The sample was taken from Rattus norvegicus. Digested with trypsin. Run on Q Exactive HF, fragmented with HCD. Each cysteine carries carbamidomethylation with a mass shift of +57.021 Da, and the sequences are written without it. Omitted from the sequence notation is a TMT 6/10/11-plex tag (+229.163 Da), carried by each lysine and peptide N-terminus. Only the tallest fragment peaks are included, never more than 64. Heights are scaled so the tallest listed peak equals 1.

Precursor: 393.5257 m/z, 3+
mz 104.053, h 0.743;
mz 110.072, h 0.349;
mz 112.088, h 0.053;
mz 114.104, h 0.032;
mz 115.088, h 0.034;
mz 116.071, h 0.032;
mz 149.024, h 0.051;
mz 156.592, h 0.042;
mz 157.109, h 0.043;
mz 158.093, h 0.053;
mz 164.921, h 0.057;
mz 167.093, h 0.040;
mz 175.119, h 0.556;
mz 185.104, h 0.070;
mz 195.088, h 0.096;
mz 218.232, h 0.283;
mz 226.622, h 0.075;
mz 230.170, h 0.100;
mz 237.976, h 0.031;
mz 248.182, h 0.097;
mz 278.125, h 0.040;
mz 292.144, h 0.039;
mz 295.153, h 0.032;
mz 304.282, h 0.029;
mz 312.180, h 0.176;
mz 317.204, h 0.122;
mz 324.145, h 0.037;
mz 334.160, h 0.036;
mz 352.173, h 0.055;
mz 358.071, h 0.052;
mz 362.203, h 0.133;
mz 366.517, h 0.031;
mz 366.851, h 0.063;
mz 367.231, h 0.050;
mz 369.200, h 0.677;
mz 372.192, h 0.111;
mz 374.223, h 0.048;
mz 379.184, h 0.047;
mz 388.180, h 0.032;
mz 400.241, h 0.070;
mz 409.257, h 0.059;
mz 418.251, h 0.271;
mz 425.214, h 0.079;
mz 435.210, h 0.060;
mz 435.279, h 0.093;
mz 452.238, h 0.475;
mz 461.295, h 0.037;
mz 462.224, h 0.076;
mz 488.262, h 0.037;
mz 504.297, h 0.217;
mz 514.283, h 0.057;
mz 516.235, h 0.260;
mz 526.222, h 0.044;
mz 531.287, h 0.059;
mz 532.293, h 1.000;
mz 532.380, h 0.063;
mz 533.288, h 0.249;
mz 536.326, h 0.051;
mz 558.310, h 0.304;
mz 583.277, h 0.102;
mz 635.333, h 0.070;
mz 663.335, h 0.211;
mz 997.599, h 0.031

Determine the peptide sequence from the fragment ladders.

Precursor at m/z 393.5257 and 3+, hence neutral mass 1177.555 Da.

y ions, from the C-terminus, starting at water plus a proton (19.018):
y1 175.119: +156.101 = R
y2 312.180: +137.061 = H
y3 369.200: +57.020 = G
y4 516.235: +147.035 = M(+15.99)
From: last y ion; to: whole peptide (MH+); difference: 662.33 = an open gap

Reading the b ions from the N-terminus, with a proton (1.007) as the start:
b1 317.204: +316.197 = S with the terminal +229.16
b2 418.251: +101.047 = T
b3 532.293: +114.042 = N
b4 663.335: +131.042 = M

Calculated mass 1177.554 Da; matched peptide STNMM[+15.9949]GHR.

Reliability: 99%
Fragment annotation: [(104.053, "imm. M"), (110.072, "imm. H"), (112.088, "imm. R-NH3"), (156.592, "y2++"), (157.109, "y1-H2O"), (158.093, "y1-NH3"), (167.093, "int(GH-CO)"), (175.119, "y1"), (185.104, "y3++"), (195.088, "int(GH)"), (230.170, "tag ion"), (292.144, "y5-CH4SO++"), (295.153, "y2-NH3"), (312.180, "y2"), (317.204, "b1"), (324.145, "y5++"), (352.173, "y3-NH3"), (369.200, "y3"), (372.192, "p-CH4SO+++"), (400.241, "b2-H2O"), (418.251, "b2"), (452.238, "y4-CH4SO"), (504.297, "a3"), (514.283, "b3-H2O"), (516.235, "y4"), (532.293, "b3"), (583.277, "y5-CH4SO"), (663.335, "b4")]